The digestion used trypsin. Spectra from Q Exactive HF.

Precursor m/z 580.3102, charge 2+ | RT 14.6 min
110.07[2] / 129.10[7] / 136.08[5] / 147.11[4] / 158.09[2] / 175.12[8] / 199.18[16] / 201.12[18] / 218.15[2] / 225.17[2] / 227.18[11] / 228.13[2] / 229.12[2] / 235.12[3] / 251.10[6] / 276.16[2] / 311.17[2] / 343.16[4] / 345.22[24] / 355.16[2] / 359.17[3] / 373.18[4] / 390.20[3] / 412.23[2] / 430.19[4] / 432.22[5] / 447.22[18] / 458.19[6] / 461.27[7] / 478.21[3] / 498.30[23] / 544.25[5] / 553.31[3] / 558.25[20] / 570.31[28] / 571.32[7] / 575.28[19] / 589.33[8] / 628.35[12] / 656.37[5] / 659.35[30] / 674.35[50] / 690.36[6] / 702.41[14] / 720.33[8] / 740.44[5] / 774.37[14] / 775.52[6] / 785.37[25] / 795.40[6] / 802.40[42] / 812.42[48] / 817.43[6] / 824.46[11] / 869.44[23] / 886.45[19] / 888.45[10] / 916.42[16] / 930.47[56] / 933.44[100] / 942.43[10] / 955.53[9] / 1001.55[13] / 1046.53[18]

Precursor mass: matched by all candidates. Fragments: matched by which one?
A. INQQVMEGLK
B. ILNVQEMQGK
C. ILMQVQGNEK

Selected: C, ILMQVQGNEK.

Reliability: 99%
What each peak is: [(933.44, "y(8)"), (674.35, "y(6)"), (802.40, "y(7)"), (785.37, "y(7)-NH3"), (558.25, "y(5)-NH3"), (575.28, "y(5)"), (1046.53, "y(9)"), (447.22, "y(4)"), (916.42, "y(8)-NH3"), (199.18, "a(2)"), (227.18, "b(2)"), (129.10, "y(1)-H2O"), (147.11, "y(1)"), (430.19, "y(4)-NH3"), (390.20, "y(3)"), (359.17, "int(MQV)"), (228.13, "int(QV)"), (276.16, "y(2)")]